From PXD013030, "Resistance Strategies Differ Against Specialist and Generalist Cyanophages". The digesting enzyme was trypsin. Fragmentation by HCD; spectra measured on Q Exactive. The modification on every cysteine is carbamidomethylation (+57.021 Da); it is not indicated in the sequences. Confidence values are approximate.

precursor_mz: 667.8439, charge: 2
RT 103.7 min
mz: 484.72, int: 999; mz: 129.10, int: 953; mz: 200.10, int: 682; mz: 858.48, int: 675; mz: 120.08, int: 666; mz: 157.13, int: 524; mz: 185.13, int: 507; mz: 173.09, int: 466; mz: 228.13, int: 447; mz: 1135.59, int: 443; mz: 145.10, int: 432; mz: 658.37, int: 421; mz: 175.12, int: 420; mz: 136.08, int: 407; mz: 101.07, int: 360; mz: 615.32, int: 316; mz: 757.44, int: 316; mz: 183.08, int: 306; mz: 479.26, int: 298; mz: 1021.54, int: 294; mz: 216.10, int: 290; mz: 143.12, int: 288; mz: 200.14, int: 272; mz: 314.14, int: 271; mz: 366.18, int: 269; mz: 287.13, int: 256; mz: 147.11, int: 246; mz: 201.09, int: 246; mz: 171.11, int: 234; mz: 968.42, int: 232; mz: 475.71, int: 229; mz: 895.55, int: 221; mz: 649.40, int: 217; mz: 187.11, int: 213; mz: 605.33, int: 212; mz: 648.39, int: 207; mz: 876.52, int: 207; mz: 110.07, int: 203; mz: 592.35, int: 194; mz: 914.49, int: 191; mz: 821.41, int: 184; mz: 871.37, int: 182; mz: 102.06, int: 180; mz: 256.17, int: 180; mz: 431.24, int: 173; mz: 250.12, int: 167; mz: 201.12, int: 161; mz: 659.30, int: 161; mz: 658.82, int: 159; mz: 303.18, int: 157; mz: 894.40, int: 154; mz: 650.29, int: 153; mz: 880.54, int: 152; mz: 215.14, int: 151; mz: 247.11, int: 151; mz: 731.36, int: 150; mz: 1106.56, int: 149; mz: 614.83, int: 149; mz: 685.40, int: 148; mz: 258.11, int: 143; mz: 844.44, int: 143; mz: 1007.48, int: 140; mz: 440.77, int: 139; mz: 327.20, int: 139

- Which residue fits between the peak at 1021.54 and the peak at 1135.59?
  The residue matching the gap of 114.05 is asparagine (N), residue mass 114.04.

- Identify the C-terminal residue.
  Arginine (R)

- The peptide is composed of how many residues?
  12 amino acid residues.

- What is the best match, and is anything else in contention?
  - AQNYTVNLQAGR, probability 99%

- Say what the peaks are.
  101.07	imm(Q)
136.08	imm(Y)
175.12	y1
183.08	b2-17
200.10	b2
303.18	y3
314.14	b3
327.20	int VNL
431.24	y4
658.37	y6
757.44	y7
858.48	y8
1021.54	y9
1135.59	y10

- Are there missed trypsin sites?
  None.

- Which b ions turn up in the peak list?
  b2 and b3.

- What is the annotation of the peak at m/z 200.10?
  m/z 200.10 is identified as b2, representing the first 2 residues (AQ), charge 1+.